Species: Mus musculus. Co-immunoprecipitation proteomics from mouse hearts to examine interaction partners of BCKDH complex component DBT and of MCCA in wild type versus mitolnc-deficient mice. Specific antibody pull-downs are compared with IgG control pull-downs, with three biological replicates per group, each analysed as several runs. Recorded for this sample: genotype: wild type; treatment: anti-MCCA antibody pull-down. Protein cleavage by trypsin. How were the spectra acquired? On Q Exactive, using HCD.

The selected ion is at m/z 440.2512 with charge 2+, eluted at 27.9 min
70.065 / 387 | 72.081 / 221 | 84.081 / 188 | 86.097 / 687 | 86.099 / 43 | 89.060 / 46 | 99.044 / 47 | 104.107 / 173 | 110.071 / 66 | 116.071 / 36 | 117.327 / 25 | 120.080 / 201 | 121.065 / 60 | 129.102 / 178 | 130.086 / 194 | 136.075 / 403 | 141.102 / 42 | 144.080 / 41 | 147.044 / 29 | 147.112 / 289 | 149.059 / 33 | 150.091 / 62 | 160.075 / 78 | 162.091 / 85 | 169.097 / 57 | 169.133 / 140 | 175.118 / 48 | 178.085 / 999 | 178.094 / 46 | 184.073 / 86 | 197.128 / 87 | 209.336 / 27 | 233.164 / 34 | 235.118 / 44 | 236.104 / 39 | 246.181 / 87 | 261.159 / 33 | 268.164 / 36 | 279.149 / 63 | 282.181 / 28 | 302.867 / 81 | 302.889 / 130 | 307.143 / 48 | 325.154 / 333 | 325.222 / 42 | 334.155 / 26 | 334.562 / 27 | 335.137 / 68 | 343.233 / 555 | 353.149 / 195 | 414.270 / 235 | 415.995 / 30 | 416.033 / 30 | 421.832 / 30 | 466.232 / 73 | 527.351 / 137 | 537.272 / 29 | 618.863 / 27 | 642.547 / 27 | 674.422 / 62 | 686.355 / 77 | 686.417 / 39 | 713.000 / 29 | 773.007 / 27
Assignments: 147.112 -> y1, 246.181 -> y2, 343.233 -> y3, 414.270 -> y4, 527.351 -> y5, 674.422 -> y6, 353.149 -> b2, 466.232 -> b3, 537.272 -> b4, 129.102 -> y1-H2O, 130.086 -> y1-NH3, 325.222 -> y3-H2O, 335.137 -> b2-H2O, 178.085 -> a1, 325.154 -> a2, 141.102 -> internal AP-CO, 169.097 -> internal AP, 169.133 -> internal PV-CO, 197.128 -> internal PV, 233.164 -> internal FI-CO, 261.159 -> internal FI, 268.164 -> internal APV, 282.181 -> internal IAP, 70.065 -> P immonium, 72.081 -> V immonium, 84.081 -> K-NH3 immonium, 86.097 -> L/I immonium, 120.080 -> F immonium, 136.075 -> Y immonium
First choice: (ac)-YFIAPVK
Estimated confidence: probable
Alternatives: -
PTMs: acetylation on the N-terminus | Elemental formula: C45H66N8O10 | Matched intensity: 77% | Bonds covered: 6 of 6 | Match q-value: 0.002 | Protein match: Laminin subunit gamma-1 (Lamc1, P02468) | Location: 556-562 | Neutral mass: 878.488 Da